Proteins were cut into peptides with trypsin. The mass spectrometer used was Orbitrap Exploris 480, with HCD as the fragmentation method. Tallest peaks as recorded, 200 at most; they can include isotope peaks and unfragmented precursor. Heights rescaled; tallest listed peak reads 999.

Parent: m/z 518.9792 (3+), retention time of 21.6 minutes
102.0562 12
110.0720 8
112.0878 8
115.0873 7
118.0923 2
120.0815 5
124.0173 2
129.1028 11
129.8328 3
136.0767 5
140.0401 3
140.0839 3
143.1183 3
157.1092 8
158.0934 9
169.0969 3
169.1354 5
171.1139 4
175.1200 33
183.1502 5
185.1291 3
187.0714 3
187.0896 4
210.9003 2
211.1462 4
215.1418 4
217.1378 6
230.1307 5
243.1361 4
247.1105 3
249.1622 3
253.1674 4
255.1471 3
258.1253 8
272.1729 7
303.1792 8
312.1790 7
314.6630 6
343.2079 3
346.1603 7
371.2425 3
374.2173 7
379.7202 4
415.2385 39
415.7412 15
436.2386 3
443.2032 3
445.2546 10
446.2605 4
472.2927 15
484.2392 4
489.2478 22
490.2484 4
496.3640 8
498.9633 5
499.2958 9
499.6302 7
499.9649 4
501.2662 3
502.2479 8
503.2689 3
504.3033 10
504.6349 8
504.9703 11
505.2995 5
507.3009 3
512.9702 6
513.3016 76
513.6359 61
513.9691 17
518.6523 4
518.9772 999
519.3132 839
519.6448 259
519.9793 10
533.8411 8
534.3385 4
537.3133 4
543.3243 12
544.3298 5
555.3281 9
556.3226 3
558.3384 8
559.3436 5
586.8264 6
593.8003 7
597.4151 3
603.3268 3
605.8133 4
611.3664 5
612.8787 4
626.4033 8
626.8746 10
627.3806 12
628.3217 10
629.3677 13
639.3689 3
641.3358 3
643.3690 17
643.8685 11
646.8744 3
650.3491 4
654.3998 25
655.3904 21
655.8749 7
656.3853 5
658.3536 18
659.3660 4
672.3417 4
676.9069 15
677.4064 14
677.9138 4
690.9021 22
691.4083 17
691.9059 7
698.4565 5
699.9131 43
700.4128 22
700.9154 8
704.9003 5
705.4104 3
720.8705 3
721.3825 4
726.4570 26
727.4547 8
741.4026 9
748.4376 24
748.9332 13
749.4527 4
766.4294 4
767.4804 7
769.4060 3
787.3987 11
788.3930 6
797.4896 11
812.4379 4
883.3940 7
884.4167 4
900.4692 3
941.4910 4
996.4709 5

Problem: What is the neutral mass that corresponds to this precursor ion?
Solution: By the relation M = (m/z − 1.00728) × 3, M is 1553.916 Da.

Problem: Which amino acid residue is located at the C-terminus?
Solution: Arginine (R)

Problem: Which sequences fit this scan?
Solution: RLLITEALRGEGAR
How sure: almost certain, 99%

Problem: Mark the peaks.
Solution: imm(E) at 102.0562, imm(R-NH3) at 112.0878, y1-H2O at 157.1092, y1-NH3 at 158.0934, y1 at 175.1200, int. AL at 185.1291, int. GE at 187.0714, int. IT at 215.1418, b2-NH3 at 253.1674, y3 at 303.1792, y6-NH3++ at 314.6630, y7++ at 379.7202, y8++ at 415.2385, y8++ M+1 at 415.7412, y5 at 489.2478, y5 M+1 at 490.2484, b4 at 496.3640, precursor-H2O+++ at 512.9702, precursor-NH3+++ at 513.3016, precursor-NH3+++ M+1 at 513.6359, precursor-NH3+++ M+2 at 513.9691, precursor+++ at 518.9772, precursor+++ M+1 at 519.3132, precursor+++ M+2 at 519.6448, precursor+++ M+3 at 519.9793, b9++ at 533.8411, b9++ M+1 at 534.3385, y11++ at 586.8264, b5 at 597.4151, b11++ at 626.8746, b11++ M+1 at 627.3806, y6-NH3 at 628.3217, y12++ at 643.3690, y12++ M+1 at 643.8685, b12-NH3++ at 646.8744, b12++ at 655.3904, b13++ at 690.9021, b13++ M+1 at 691.4083, b13++ M+2 at 691.9059, a6 at 698.4565, y13++ at 699.9131, y13++ M+1 at 700.4128, y13++ M+2 at 700.9154, b6 at 726.4570, b6 M+1 at 727.4547, y7-NH3 at 741.4026, b7 at 797.4896, y8-NH3 at 812.4379, y9-NH3 at 941.4910
Likely co-fragmented peptide: VRPTTVLEDATVPR (3+, m/z 518.63): y2 at 272.1729, y3 at 371.2425, y4 at 472.2927, y5 at 543.3243, b5 at 555.3281, b6 at 654.3998, y6 at 658.3536, b7 at 767.4804, y7 at 787.3987